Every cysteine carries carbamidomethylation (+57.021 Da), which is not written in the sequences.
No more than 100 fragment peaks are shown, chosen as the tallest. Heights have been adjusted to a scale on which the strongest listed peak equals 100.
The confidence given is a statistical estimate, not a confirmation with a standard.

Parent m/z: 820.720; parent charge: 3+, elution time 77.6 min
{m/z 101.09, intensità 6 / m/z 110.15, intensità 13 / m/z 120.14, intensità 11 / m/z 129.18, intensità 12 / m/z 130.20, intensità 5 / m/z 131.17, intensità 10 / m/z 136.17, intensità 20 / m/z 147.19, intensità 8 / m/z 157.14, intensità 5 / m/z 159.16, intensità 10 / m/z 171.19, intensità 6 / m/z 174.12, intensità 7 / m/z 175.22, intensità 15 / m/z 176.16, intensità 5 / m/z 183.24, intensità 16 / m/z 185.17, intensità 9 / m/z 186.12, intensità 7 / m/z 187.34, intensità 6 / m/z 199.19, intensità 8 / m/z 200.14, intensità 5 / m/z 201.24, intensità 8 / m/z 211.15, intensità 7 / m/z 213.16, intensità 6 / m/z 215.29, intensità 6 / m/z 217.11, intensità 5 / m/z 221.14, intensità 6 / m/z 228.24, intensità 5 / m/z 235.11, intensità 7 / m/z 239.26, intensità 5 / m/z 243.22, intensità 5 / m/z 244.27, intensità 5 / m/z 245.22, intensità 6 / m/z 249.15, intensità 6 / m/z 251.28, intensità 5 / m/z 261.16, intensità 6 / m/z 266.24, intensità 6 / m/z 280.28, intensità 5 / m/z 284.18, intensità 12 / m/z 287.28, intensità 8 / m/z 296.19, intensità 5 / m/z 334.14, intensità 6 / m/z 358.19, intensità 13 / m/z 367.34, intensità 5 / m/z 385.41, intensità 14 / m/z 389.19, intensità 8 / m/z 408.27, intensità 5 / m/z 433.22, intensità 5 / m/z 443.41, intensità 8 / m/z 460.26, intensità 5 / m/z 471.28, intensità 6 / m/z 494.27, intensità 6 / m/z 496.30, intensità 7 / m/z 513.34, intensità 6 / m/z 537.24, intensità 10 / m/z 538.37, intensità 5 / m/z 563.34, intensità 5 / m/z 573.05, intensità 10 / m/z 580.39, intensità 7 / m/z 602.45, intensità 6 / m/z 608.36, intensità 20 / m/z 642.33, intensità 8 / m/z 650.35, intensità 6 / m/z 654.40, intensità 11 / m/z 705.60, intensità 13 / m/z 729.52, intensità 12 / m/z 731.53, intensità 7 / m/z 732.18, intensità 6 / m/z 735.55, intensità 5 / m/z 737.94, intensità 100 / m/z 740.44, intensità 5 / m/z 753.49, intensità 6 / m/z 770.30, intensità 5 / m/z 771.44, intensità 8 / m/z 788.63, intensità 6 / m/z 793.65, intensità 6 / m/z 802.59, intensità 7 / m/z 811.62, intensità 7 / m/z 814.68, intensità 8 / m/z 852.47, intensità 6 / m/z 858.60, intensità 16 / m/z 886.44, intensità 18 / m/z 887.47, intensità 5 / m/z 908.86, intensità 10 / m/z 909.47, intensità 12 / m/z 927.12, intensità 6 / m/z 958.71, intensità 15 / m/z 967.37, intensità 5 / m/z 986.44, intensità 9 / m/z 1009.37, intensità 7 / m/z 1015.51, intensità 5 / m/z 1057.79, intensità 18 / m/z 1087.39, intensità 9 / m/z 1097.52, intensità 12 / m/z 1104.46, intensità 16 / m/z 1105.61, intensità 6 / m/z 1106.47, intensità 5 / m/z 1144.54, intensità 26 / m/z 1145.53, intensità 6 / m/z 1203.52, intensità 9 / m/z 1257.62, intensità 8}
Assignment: SAQALHPFYEIVW(+31.99)DEEQTHK
Estimated confidence: high, 90%
Lower-ranked matches: none
PTMs: dioxidation on W13
Chemical formula: C111H158N28O36
Calculated mass: 2459.1394 Da
Matched intensity: 37%
Cleavages seen: 17 of 19
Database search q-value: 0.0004
Stretches of unproven order: S1-A2, P7-F8
Peak labels: 110.15 = Imm-H | 120.14 = Imm-F | 129.18 = y1-H2O | 131.17 = a2 | 136.17 = Imm-Y | 147.19 = y1 | 159.16 = b2 | 266.24 = y2-H2O | 284.18 = y2 | 287.28 = b3 | 358.19 = b4 | 367.34 = y3-H2O | 385.41 = y3 | 471.28 = b5 | 496.30 = y4-NH3 | 513.34 = y4 | 537.24 = y12 3+ | 573.05 = b10 2+ | 608.36 = b6 | 642.33 = y5 | 753.49 = y6-H2O | 771.44 = y6 | 852.47 = b8 | 886.44 = y7 | 887.47 = y7 M+1 | 927.12 = y14 2+ | 1015.51 = b9 | 1087.39 = y8-NH3 or y17 2+ | 1104.46 = y8 | 1105.61 = y8 M+1 | 1144.54 = b10 | 1145.53 = b10 M+1 | 1203.52 = y9 | 1257.62 = b11

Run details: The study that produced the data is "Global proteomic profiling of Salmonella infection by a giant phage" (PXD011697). The sample under study is from Salmonella phage SPN3US. Experimental condition: material: cells; medium: M9CA medium with glucose. Enzyme used for proteolysis: trypsin. Which instrument? Orbitrap Fusion Lumos. The fragment scans are low resolution (about ±0.5 m/z).